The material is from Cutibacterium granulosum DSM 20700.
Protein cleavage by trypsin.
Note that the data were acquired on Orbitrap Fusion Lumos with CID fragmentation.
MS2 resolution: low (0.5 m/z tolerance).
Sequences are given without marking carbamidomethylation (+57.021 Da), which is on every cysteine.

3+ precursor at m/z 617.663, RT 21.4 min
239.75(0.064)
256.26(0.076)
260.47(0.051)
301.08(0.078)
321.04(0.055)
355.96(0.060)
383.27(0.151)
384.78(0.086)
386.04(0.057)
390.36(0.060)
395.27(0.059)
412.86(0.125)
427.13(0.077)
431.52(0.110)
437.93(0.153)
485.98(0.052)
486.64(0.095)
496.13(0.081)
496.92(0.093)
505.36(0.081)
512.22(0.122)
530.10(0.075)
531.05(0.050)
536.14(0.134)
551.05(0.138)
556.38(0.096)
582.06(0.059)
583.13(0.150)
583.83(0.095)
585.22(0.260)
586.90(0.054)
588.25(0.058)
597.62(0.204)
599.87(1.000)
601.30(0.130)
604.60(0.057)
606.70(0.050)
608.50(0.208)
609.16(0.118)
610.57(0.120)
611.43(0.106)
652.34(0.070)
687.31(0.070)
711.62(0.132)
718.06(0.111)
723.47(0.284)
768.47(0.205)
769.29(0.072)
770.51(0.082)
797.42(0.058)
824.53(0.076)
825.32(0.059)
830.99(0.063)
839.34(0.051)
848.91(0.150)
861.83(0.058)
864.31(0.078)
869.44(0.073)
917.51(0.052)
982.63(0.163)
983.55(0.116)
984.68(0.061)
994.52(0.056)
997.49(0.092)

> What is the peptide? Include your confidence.
- RHFAAGAGTTGTINLAHR (99%)

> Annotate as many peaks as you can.
y3+ 383.27
b8++ 384.78
y7++ 412.86
b10++ 485.98
y4+ 496.13
b11-H2O++ 505.36
b4+ 512.22
y12-H2O++ 597.62
y5+ 610.57
b7+ 711.62
y6+ 723.47
b8+ 768.47
b8+ 13C 769.29
b16++ or y16-H2O++ 770.51
y7+ 824.53
b9+ 869.44
y9+ 982.63
y9+ 13C 983.55

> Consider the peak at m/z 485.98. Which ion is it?
m/z 485.98: b10++, the first 10 residues (RHFAAGAGTT), charge 2+.

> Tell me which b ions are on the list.
b4, b7, b8, b9 and b10.

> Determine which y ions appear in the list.
y3, y4, y5, y6, y7 and y9.